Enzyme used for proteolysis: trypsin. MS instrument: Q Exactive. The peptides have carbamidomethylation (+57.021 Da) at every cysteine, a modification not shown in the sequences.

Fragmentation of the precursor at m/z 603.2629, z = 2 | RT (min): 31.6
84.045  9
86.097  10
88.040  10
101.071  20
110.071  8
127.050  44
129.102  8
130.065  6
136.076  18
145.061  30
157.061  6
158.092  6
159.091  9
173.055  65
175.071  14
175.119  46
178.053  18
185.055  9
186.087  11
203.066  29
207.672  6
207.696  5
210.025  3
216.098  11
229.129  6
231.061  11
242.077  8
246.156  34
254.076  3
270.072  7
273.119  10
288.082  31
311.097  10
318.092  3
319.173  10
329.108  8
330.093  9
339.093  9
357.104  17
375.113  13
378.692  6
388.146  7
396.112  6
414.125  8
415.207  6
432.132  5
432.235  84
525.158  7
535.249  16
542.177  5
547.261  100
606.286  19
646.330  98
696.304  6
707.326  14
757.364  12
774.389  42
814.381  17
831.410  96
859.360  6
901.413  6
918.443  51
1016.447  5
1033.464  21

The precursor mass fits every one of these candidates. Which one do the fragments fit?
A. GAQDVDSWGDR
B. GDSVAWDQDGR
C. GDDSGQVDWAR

The answer is C. Matched b and y fragment ions: 2 for A, 4 for B and 13 for C.

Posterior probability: 0.99
Labelled peaks: 547.261 is y4 | 646.330 is y5 | 831.410 is y7 | 432.235 is y3 | 173.055 is b2 | 918.443 is y8 | 175.119 is y1 | 774.389 is y6 | 246.156 is y2 | 288.082 is b3 | 145.061 is a2 | 203.066 is internal DS | 1033.464 is y9 | 101.071 is imm Q | 357.104 is b4-18 | 814.381 is y7-17 | 175.071 is internal DS-28 | 375.113 is b4 | 757.364 is y6-17 | 186.087 is internal GQ | 231.061 is internal DD | 273.119 is internal SGQ | 88.040 is imm D | 84.045 is imm Q-17 | 185.055 is internal DS-18 | 159.091 is imm W | 414.125 is b5-18 | 270.072 is b3-18 | 388.146 is internal DSGQ | 378.692 is y6-18^2+ | 415.207 is y3-17 | 901.413 is y8-17 | 158.092 is y1-17 | 229.129 is y2-17 | 432.132 is b5 | 1016.447 is y9-17 | 318.092 is internal DDS